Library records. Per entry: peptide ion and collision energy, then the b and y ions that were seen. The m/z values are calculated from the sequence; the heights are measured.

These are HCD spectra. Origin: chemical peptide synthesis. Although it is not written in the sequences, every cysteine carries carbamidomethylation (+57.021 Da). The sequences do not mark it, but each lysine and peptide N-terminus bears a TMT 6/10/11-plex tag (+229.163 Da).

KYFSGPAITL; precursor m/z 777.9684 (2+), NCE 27
233.150 6 <y2>
514.324 3 <y5>
521.310 6 <b5++>
569.837 3 <b6++>
571.345 1 <y6>
587.428 2 <b1>
605.355 48 <b7++>
658.377 1 <y7>
661.897 100 <b8++>
712.421 45 <b9++>
750.491 1 <b2>
897.560 2 <b3>
984.592 2 <b4>
1041.613 3 <b5>
1209.703 3 <b7>
1322.787 3 <b8>

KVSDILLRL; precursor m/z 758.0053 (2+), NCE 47
288.203 8 <y2>
401.287 6 <y3>
444.781 100 <b4++>
501.323 12 <b5++>
514.371 27 <y4>
557.865 7 <b6++>
587.428 9 <b1>
627.455 20 <y5>
686.497 2 <b2>
742.482 1 <y6>
773.529 1 <b3>
829.514 1 <y7>
888.555 21 <b4>
928.583 1 <y8>
1001.640 3 <b5>
1114.724 1 <b6>

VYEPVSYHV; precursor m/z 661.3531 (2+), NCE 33
255.145 100 <y2>
329.239 14 <b1>
418.208 10 <y3>
492.302 13 <b2>
505.241 11 <y4>
602.814 27 <b8++>
621.345 68 <b3>
701.362 10 <y6>
718.397 7 <b4>
817.466 25 <b5>
904.498 58 <b6>
1067.561 58 <b7>

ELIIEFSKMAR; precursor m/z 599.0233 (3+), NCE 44
175.119 90 <y1>
246.156 8 <y2>
359.213 72 <b1>
367.731 7 <y4++>
377.197 9 <y3>
411.247 6 <y5++>
472.297 100 <b2>
484.781 34 <y6++>
585.381 95 <b3>
605.844 10 <y8++>
662.386 11 <y9++>
698.465 32 <b4>
709.937 23 <b8++>
718.928 21 <y10++>
734.454 5 <y4>
775.457 11 <b9++>
810.975 17 <b10++>
821.486 27 <y5>
827.508 29 <b5>
968.555 9 <y6>
974.576 7 <b6>
1097.598 14 <y7>
1210.682 17 <y8>

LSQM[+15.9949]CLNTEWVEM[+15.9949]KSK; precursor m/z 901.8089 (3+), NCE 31
343.254 100 <b1>
376.276 78 <y1>
410.786 22 <y3++>
430.286 33 <b2>
463.308 56 <y2>
484.304 44 <y4++>
548.825 33 <y5++>
558.345 44 <b3>
598.360 22 <y6++>
691.399 56 <y7++>
705.380 22 <b4>
806.444 33 <y9++>
863.466 33 <y10++>
920.008 11 <y11++>
967.601 22 <y4>
978.495 33 <b6>
1000.023 22 <y12++>
1092.538 22 <b7>
1096.644 44 <y5>
1121.060 22 <b14++>
1137.570 11 <y14++>
1181.086 33 <y15++>
1195.712 33 <y6>
1322.628 67 <b9>
1381.791 11 <y7>
1508.708 11 <b10>

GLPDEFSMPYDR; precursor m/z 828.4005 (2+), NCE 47
175.119 72 <y1>
287.192 100 <b1>
290.146 5 <y2>
400.276 41 <b2>
453.209 2 <y3>
550.262 19 <y4>
612.355 29 <b4>
681.302 4 <y5>
741.398 24 <b5>
768.334 6 <y6>
888.466 5 <b6>
915.403 5 <y7>
975.498 5 <b7>
1044.446 8 <y8>
1256.525 2 <y10>

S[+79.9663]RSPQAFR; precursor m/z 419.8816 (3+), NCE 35
175.119 12 <y1>
277.138 2 <b2++>
309.672 8 <y5++>
320.654 2 <b3++>
322.187 3 <y2>
393.224 100 <y3>
431.238 1 <y7++>
433.210 3 <b5++>
468.729 2 <b6++>
521.283 7 <y4>
618.336 15 <y5>
705.368 5 <y6>

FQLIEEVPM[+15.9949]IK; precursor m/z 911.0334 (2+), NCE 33
376.276 90 <y1>
377.239 70 <b1>
489.360 30 <y2>
505.297 90 <b2>
618.381 90 <b3>
731.465 70 <b4>
733.448 100 <y4>
832.516 20 <y5>
860.508 50 <b5>
961.559 20 <y6>
989.551 90 <b6>
1088.619 90 <b7>
1090.602 30 <y7>